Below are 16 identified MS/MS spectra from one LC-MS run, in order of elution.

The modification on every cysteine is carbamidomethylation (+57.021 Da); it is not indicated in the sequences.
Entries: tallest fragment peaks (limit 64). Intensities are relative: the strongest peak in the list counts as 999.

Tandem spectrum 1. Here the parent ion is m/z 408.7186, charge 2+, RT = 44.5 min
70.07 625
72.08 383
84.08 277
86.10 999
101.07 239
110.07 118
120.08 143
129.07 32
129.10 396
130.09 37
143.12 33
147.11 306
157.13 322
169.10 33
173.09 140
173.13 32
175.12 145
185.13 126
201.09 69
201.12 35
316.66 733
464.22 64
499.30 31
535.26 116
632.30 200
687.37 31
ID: LAPAAMDK - secure, 98%
Peak labels: 147.11: y1, 464.22: y4, 535.26: y5, 632.30: y6, 316.66: y6++, 185.13: b2, 129.10: y1-H2O, 130.09: y1-NH3, 157.13: a2, 169.10: internal AP, 70.07: P immonium, 84.08: K-NH3 immonium, 86.10: L/I immonium

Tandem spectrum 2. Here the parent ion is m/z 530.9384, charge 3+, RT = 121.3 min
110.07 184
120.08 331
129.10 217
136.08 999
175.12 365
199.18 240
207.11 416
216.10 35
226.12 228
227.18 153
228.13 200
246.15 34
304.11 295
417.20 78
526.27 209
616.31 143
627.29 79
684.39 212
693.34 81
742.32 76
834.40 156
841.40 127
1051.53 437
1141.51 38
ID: LNSPQPLVDWHER - secure, 99%
Peak labels: 175.12: y1, 627.29: y4, 742.32: y5, 841.40: y6, 1051.53: y8, 526.27: y8++, 228.13: b2, 110.07: H immonium

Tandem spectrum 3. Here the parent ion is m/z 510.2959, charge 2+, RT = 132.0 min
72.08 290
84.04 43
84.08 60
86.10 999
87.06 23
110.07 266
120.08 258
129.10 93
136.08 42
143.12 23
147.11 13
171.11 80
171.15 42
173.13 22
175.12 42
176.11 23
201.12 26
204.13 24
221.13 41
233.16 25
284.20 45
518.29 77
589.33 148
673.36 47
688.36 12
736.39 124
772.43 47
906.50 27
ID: LGLFAGTGVGK - secure, 99%
Peak labels: 147.11: y1, 204.13: y2, 518.29: y6, 589.33: y7, 736.39: y8, 906.50: y10, 171.11: b2, 284.20: b3, 129.10: y1-H2O, 143.12: a2, 72.08: V immonium, 84.08: K-NH3 immonium, 86.10: L/I immonium, 120.08: F immonium

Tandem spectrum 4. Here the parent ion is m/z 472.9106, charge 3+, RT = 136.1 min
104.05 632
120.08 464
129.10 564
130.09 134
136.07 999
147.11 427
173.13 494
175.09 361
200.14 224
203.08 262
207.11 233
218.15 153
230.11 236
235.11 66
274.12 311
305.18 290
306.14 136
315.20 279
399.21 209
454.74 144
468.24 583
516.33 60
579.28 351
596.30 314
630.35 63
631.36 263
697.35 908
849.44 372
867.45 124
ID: MAAYIGLTQYSAK - secure, 99%
Peak labels: 147.11: y1, 218.15: y2, 305.18: y3, 468.24: y4, 596.30: y5, 697.35: y6, 867.45: y8, 203.08: b2, 274.12: b3, 129.10: y1-H2O, 130.09: y1-NH3, 200.14: y2-H2O, 579.28: y5-NH3, 849.44: y8-H2O, 175.09: a2, 207.11: internal AY-CO, 230.11: internal TQ, 235.11: internal AY, 306.14: internal AAY, 104.05: M immonium, 136.07: Y immonium

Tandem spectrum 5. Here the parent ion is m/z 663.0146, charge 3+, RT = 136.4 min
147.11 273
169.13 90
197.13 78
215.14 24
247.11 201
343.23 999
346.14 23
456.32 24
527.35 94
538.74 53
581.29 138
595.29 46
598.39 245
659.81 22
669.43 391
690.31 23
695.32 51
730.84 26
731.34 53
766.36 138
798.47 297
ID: (-17.03)-QYADKTKEELEAAAIPVK - secure, 99%
Peak labels: 147.11: y1, 343.23: y3, 456.32: y4, 527.35: y5, 598.39: y6, 669.43: y7, 798.47: y8, 346.14: b3, 690.31: b6, 538.74: b9++, 595.29: b10++, 659.81: b11++, 695.32: b12++, 730.84: b13++, 766.36: b14++, 247.11: a2, 169.13: internal PV-CO, 197.13: internal PV

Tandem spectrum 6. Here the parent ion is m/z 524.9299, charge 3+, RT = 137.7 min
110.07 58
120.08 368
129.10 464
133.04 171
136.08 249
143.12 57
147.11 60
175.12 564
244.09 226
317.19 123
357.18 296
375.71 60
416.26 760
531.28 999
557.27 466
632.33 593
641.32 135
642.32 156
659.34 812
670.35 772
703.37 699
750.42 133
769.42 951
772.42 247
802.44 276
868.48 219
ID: NELVNACIQDLQR - secure, 99%
Peak labels: 175.12: y1, 416.26: y3, 531.28: y4, 659.34: y5, 772.42: y6, 244.09: b2, 357.18: b3, 641.32: b6, 642.32: y5-NH3, 133.04: C(cam) immonium

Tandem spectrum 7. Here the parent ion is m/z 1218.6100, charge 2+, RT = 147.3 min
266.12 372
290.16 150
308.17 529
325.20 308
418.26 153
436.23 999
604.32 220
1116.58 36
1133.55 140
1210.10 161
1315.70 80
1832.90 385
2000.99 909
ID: GIHQPAPSFADQAGGNDLLETGIK - probable, 90%
Peak labels: 418.26: y4, 1116.58: y11, 1832.90: y18, 2000.99: y20, 1133.55: y22++, 308.17: b3, 436.23: b4, 604.32: b6, 290.16: b3-H2O, 1210.10: parent-NH3++, 266.12: internal HQ

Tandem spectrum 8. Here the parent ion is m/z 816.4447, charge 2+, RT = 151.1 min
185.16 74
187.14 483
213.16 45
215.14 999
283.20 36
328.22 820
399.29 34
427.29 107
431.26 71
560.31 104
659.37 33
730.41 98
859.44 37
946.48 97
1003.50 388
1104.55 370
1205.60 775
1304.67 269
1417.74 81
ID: TLLVTTGSEAVENAVK - secure, 99%
Peak labels: 431.26: y4, 560.31: y5, 659.37: y6, 730.41: y7, 859.44: y8, 946.48: y9, 1003.50: y10, 1104.55: y11, 1205.60: y12, 1304.67: y13, 1417.74: y14, 215.14: b2, 328.22: b3, 427.29: b4, 187.14: a2, 399.29: a4, 185.16: internal LV-CO, 213.16: internal LV

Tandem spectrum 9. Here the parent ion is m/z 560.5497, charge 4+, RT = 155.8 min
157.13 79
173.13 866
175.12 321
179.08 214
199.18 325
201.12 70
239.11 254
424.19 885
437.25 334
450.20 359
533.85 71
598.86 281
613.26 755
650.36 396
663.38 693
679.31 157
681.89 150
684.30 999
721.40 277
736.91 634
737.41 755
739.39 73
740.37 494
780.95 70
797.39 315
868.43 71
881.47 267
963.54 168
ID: THGQPASPTTLGKELANVVYR - probable, 90%
Peak labels: 175.12: y1, 437.25: y3, 650.36: y5, 721.40: y6, 963.54: y8, 681.89: y12++, 780.95: y14++, 239.11: b2, 424.19: b4, 679.31: b7
Probably mixed in: IINEPTAAALAYGMDK (3+), giving 450.20: y4, 613.26: y5, 684.30: y6, 739.39: b7, 797.39: y7, 881.47: b9

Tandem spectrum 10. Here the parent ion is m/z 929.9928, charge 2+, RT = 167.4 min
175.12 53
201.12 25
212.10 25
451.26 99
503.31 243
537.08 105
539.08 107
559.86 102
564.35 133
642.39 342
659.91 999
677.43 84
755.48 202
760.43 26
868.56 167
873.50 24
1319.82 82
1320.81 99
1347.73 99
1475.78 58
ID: NPTAQQQFALLQSVSAR - probable, 90%
Peak labels: 175.12: y1, 760.43: y7, 873.50: y8, 1347.73: y12, 1475.78: y13, 212.10: b2

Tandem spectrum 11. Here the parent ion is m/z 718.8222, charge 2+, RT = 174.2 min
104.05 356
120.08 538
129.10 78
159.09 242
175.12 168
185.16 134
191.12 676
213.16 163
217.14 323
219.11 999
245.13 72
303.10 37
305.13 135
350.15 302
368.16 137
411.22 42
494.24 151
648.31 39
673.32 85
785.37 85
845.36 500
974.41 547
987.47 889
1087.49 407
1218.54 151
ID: AFMLEGDFDTYK - secure, 99%
Peak labels: 411.22: y3, 673.32: y5, 845.36: y7, 974.41: y8, 1087.49: y9, 1218.54: y10, 219.11: b2, 350.15: b3, 129.10: y1-H2O, 191.12: a2, 217.14: internal ML-CO, 245.13: internal ML, 104.05: M immonium, 120.08: F immonium

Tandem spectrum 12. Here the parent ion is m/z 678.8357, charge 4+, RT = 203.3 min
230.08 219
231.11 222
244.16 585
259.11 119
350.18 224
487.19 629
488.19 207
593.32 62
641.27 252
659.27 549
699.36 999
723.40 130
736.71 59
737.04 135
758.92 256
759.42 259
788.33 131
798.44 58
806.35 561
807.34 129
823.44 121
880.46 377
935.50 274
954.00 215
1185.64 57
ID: QFGGDPGFFNEAFIHLHVPEGATPK - secure, 99%
Peak labels: 244.16: y2, 699.36: y7, 350.18: y7++, 798.44: y8, 935.50: y9, 1185.64: y11, 593.32: y11++, 723.40: y13++, 758.92: y14++, 823.44: y15++, 880.46: y16++, 954.00: y17++, 736.71: y20+++, 659.27: b7, 806.35: b8, 259.11: b2-NH3, 487.19: b5-H2O, 488.19: b5-NH3, 641.27: b7-H2O, 788.33: b8-H2O, 230.08: internal GGD, 737.04: y20+++ isotope, 759.42: y14++ isotope

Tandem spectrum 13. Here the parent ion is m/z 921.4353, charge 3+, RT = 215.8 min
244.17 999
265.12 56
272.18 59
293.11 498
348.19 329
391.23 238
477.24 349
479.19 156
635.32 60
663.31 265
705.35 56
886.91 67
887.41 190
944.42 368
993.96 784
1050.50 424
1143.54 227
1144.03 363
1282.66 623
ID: ALYEWIVDNDCTPHMLVNAEFPK - probable, 90%
Peak labels: 244.17: y2, 391.23: y3, 705.35: y6, 1282.66: y11, 886.91: y15++, 944.42: y16++, 993.96: y17++, 1050.50: y18++, 1143.54: y19++, 348.19: b3, 477.24: b4, 663.31: b5, 635.32: a5, 265.12: internal YE-CO, 293.11: internal YE, 479.19: internal YEW, 1144.03: y19++ isotope

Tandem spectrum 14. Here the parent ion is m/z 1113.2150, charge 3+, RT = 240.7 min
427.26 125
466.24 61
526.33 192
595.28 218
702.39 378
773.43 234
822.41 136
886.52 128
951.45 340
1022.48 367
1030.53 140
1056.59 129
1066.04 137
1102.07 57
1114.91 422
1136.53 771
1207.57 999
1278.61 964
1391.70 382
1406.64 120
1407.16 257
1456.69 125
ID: GLKQVTDTGAIDKMLDEMLAANAEQVEQYR - probable, 90%
Peak labels: 466.24: y3, 595.28: y4, 822.41: y6, 951.45: y7, 1022.48: y8, 1136.53: y9, 1207.57: y10, 1278.61: y11, 1391.70: y12, 1406.64: y25++, 427.26: b4, 526.33: b5, 1030.53: b19++, 1066.04: b20++

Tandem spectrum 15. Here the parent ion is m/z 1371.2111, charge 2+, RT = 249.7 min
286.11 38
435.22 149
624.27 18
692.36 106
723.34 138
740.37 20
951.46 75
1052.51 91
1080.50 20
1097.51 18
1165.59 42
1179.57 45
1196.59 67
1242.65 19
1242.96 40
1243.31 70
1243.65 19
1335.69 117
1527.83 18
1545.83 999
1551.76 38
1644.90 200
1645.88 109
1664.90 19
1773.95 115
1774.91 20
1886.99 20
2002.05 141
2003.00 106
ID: GNNLQNVDLEVPIGLLTCVTGVSGSGK - probable, 90%
Peak labels: 435.22: y5, 692.36: y8, 951.46: y10, 1052.51: y11, 1165.59: y12, 1335.69: y14, 1545.83: y16, 1644.90: y17, 1773.95: y18, 2002.05: y20, 286.11: b3, 740.37: b7, 1097.51: b10, 1196.59: b11, 1527.83: y16-H2O, 624.27: b6-NH3, 723.34: b7-NH3, 1080.50: b10-NH3, 1179.57: b11-NH3

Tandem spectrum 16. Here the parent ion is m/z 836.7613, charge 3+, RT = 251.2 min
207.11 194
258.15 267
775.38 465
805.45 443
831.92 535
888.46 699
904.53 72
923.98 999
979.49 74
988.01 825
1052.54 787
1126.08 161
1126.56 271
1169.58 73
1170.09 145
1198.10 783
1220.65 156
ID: IGSFEQALIAFFNRDHAELMAK - probable, 90%
Peak labels: 775.38: y13++, 831.92: y14++, 888.46: y15++, 988.01: y17++, 1052.54: y18++, 1126.08: y19++, 1169.58: y20++, 1198.10: y21++, 258.15: b3, 979.49: y17-NH3++, 1170.09: y20++ isotope

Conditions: The sample material stems from Pseudomonas putida KT2440. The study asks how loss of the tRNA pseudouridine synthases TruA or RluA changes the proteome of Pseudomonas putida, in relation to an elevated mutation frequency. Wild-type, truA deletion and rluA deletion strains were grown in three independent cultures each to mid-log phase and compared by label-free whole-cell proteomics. Recorded for this sample: strain: PaW85 (KT2440 isogenic); material: whole cells; genotype: wild type; medium: M9 glucose + casamino acids; time: mid-log phase. Proteins were cut into peptides with trypsin. Instrument: LTQ Orbitrap XL.